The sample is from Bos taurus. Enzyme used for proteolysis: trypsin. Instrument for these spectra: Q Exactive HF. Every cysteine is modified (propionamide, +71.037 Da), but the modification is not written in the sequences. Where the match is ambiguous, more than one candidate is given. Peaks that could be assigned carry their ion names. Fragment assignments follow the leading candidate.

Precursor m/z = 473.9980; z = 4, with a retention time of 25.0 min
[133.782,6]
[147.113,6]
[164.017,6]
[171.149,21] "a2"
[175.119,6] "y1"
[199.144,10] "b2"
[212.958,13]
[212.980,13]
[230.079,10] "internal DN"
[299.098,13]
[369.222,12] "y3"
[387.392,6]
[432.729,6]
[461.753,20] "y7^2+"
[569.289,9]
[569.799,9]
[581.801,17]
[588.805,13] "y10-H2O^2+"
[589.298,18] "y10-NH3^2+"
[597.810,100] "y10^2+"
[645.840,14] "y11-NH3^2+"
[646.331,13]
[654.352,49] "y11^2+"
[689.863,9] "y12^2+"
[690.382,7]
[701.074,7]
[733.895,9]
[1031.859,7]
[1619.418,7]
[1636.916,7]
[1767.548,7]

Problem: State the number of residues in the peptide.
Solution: A total of 17 residues.

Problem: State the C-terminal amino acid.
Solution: That is arginine (R).

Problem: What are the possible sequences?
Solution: VVDNSALGNTPYHRPPR
Conf.: 99%

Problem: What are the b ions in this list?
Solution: b2.